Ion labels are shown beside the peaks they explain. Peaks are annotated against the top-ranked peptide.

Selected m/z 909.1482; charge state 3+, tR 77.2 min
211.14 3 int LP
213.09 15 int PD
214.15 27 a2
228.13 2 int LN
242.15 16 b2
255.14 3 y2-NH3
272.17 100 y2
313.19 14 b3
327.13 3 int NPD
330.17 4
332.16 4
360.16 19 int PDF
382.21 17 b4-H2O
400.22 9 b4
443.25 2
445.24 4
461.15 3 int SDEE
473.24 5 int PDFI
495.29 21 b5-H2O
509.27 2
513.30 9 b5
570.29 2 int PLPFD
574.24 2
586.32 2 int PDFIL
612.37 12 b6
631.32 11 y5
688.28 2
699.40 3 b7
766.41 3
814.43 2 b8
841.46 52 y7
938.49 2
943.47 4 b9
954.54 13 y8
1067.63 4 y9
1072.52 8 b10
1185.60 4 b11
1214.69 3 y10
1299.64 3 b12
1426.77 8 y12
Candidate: (cam)-AIASLVSDEELNPDFILPLPFDPR
Posterior probability: 0.75
Lower-ranked matches: something else (0.25)
Precursor neutral mass: 2724.423 Da

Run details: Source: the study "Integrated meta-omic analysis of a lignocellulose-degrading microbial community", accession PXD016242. The sample: organism: SEM1b microbial consortium (Ruminiclostridium thermocellum, Coprothermobacter proteolyticus, Methanothermobacter thermautotrophicus and others); material: cells from culture; medium: spruce cellulose medium; time: 23 h. The protease here was trypsin. The peptide ions were fragmented by HCD; the mass spectrometer was Q Exactive.